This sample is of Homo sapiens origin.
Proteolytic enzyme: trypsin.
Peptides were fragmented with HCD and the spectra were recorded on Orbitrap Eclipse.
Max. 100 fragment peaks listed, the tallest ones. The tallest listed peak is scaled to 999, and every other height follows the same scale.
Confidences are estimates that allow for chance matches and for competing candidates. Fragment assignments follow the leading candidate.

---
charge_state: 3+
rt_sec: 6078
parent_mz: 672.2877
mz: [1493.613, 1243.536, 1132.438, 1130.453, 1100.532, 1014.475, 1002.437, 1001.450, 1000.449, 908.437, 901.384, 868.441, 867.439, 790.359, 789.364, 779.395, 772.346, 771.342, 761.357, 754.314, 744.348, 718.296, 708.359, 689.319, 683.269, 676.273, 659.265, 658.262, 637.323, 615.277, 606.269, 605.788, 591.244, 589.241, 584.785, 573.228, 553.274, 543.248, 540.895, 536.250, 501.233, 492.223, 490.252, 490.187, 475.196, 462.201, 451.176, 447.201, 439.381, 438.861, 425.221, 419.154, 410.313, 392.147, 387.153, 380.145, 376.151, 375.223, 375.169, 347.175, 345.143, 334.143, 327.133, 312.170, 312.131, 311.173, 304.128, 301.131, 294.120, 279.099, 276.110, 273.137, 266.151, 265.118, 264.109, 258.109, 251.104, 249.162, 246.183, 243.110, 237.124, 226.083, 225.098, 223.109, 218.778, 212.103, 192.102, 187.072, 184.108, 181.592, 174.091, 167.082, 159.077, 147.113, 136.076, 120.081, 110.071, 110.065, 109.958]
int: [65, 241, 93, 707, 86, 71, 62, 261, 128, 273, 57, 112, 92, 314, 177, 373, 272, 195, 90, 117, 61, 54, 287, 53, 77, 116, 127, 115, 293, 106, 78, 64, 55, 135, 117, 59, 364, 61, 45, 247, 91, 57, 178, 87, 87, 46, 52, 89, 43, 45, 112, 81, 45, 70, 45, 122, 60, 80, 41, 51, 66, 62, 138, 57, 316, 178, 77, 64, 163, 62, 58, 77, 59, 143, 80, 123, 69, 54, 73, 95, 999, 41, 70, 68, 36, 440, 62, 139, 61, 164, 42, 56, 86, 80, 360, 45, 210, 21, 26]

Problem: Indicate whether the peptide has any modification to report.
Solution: Yes, it carries cysteinylation on C9.

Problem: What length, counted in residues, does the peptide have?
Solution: Number of residues: 17.

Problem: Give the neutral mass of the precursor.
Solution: Subtract 1.00728 from the m/z and multiply the result by 3: 2013.841 Da.

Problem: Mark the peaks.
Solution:
ion	m/z
y1 +K	147.11
y2 +V	246.18
y3 +E	375.22
y4 +D	490.25
y5 +F	637.32
y6 +A	708.36
y7 +A	779.40
y8 +E	908.44
y9 +C[Cysteinyl]	1130.45
y10 +I	1243.54
b2 +TY	265.12
b3 +D	380.15
b6-H2O	591.24
b7-H2O	754.31
a2	237.12
int. DAA	258.11
int. DAAS	345.14
int. FDE	392.15
immonium F	120.08
immonium Y	136.08

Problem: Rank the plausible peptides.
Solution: TYDAASYIC[Cysteinyl]EAAFDEVK
Probability: 0.90

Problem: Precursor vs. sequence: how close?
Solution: Expected m/z 672.2851; deviation +3.8 ppm.

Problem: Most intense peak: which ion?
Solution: Assignment for m/z 237.124: a2, i.e. the first 2 residues (TY), charge 1+, minus CO.

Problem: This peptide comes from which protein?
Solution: Lamina-associated polypeptide 2, isoform alpha (TMPO, P42166), residues 621 to 637.

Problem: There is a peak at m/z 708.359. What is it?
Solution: m/z 708.359 is identified as y6, representing the last 6 residues (AFDEVK), charge 1+.